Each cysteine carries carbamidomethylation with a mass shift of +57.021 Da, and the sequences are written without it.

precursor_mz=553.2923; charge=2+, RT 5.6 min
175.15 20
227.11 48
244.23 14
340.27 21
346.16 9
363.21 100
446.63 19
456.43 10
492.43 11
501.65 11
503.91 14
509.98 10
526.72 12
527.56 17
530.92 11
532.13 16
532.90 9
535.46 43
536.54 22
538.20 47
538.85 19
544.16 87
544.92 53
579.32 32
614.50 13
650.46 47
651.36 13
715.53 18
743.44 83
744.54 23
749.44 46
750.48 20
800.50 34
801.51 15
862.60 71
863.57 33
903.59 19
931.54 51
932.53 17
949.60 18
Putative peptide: SRLVASEGMR [99%]
Modifications: none
Formula: C44H80N16O15S
Monoisotopic mass: 1104.5710 Da
Precursor mass error: -0.8 ppm
Share of listed intensity explained: 70%
Bond coverage: 9 of 9
Protein: Uncharacterized protein (Tb05.30H13.670, Q57VB2)
Peak identities: 175.15: y1, 227.11: b2-NH3, 244.23: b2, 340.27: b3-NH3, 346.16: y3-NH3, 363.21: y3, 456.43: b4, 492.43: y4, 509.98: y9^2, 544.16: parent-H2O^2, 579.32: y5, 614.50: b6, 650.46: y6, 651.36: y6 M+1, 743.44: b7, 744.54: b7 M+1, 749.44: y7, 750.48: y7 M+1, 800.50: b8, 801.51: b8 M+1, 862.60: y8, 863.57: y8 M+1, 931.54: b9, 932.53: b9 M+1

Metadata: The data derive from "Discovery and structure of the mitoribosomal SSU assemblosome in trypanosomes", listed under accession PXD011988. Organism of origin: Trypanosoma brucei brucei TREU927. Sample details: strain: TREU927; material: affinity-purified mitoribosomal small subunit assembly intermediate. Proteins were subjected to digestion with trypsin. Recorded on LTQ Orbitrap Elite. Fragment m/z values are accurate only to about 0.5.